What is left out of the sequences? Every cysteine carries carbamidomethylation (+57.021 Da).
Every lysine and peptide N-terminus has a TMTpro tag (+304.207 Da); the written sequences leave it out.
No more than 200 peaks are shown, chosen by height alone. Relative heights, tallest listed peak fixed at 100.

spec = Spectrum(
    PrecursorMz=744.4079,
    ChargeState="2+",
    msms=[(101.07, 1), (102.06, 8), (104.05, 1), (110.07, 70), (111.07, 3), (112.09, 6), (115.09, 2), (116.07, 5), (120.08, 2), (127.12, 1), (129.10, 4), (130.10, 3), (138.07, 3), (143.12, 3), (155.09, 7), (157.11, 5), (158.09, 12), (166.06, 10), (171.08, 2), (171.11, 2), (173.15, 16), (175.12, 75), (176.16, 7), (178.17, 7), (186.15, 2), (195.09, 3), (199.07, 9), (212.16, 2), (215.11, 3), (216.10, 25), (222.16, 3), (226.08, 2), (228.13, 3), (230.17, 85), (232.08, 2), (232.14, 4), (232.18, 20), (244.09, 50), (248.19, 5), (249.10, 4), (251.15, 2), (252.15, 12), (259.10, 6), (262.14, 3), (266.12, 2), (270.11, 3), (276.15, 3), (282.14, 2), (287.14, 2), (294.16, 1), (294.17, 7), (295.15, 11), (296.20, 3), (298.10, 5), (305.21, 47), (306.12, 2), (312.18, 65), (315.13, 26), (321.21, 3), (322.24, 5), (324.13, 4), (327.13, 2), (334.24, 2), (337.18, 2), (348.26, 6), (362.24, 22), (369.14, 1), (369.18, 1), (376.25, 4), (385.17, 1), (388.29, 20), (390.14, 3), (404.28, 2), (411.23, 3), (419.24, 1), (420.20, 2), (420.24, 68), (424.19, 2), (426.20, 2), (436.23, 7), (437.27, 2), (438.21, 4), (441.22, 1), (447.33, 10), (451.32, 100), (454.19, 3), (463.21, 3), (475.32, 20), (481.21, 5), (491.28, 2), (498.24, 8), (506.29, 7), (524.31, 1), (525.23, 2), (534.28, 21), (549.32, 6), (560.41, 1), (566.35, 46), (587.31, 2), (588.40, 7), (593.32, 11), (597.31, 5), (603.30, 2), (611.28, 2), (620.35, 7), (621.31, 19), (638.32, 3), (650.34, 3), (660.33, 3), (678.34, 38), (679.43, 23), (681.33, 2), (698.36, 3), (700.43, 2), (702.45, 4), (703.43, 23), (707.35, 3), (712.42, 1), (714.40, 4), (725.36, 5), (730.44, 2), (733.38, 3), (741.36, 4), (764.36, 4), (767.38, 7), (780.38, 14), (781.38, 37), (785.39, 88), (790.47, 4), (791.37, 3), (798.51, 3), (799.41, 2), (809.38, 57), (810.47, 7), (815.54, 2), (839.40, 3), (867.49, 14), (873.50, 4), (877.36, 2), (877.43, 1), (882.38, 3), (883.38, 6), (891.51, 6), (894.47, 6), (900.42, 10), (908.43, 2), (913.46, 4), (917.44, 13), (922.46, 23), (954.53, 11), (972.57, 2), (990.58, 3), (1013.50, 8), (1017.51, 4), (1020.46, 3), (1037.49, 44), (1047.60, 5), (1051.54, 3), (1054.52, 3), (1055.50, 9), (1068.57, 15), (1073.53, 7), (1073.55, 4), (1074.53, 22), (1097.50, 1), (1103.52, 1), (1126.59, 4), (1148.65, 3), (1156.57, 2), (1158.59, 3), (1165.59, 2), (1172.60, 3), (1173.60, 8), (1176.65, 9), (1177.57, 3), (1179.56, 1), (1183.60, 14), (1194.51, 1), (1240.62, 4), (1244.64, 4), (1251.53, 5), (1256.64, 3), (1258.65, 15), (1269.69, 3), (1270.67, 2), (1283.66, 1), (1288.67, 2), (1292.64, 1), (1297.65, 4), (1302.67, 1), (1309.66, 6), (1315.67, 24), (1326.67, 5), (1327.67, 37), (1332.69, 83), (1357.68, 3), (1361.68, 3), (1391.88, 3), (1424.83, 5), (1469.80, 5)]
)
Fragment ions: 102.06 -> Imm-E, 110.07 -> Imm-H, 111.07 -> Imm-H M+1, 112.09 -> Imm-R-NH3, 158.09 -> y1-NH3+, 175.12 -> y1+, 294.17 -> y2-H2O+, 295.15 -> y2-NH3+, 305.21 -> cleaved tag, 306.12 -> int(GEH-H2O), 312.18 -> y2+, 324.13 -> int(GEH), 334.24 -> a1+, 362.24 -> b1+, 424.19 -> y3-NH3+, 441.22 -> y3+, 447.33 -> a2+, 475.32 -> b2+, 481.21 -> y4-NH3+, 498.24 -> y4+, 560.41 -> a3+, 588.40 -> b3+, 597.31 -> y5+, 681.33 -> y6-NH3+, 698.36 -> y6+, 703.43 -> b4+, 767.38 -> y7-H2O+, 785.39 -> y7+, 790.47 -> b5+, 873.50 -> b6-H2O+, 883.38 -> y8-NH3+, 891.51 -> b6+, 900.42 -> y8+, 972.57 -> b7-H2O+, 990.58 -> b7+, 1013.50 -> y9+, 1047.60 -> b8+, 1126.59 -> y10+, 1148.65 -> a9+, 1176.65 -> b9+
Likeliest peptide: GIIDSTVGEHR 99%
PTMs: only the fixed ones | Chemical formula: C57[13C]7H107N17[15N]2O21 | Calculated mass: 1486.8064 Da | Mass error: -3.5 ppm | Bond coverage: 10 of 10 | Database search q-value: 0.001 | Protein match: Plasma membrane calcium-transporting ATPase 4 (ATP2B4, P23634) | Location: 767-777 | Species: Homo sapiens | Measured neutral mass: 1486.801 Da | Order not shown by the fragments: none

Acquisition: Species sampled: Homo sapiens. The study profiled the effects of 46 drugs and 8 tool compounds with different levels of liver-injury concern on the secretome of HepaRG hepatocyte-like cells, using TMT-based proteomics. Intracellular thermal proteome profiling was used to link dysregulated mechanisms to extracellular markers. Sample conditions: strain: HepaRG. Proteolysis: trypsin.